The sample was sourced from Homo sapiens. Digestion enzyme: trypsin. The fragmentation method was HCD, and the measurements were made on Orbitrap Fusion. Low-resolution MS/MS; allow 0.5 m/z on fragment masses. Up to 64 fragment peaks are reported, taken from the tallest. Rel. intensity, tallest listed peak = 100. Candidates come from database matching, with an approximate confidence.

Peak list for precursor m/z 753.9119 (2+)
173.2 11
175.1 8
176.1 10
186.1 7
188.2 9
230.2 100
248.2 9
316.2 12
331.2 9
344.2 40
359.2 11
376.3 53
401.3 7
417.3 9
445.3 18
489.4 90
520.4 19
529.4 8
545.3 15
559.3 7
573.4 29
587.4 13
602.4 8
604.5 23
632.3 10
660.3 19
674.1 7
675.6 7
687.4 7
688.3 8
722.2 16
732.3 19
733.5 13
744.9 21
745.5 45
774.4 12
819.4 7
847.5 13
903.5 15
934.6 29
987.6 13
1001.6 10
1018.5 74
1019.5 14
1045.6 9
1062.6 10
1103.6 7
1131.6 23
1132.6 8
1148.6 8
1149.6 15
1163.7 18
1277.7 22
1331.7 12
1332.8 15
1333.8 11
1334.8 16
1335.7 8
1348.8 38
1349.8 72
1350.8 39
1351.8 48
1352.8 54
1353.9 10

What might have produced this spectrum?
[+229.1629]-NTQSNEDLK[+229.1629]
Confidence in the match: 99%

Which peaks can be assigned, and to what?
316.2: a1
344.2: b1
376.3: y1
417.3: a2
445.3: b2
489.4: y2
545.3: a3
573.4: b3
587.4: y3-NH3
604.5: y3
660.3: b4
733.5: y4
744.9: prec-H2O 2+
774.4: b5
847.5: y5
903.5: b6
934.6: y6
1001.6: b7-NH3
1018.5: b7
1019.5: b7 M+1
1062.6: y7
1103.6: a8
1131.6: b8
1132.6: b8 M+1
1163.7: y8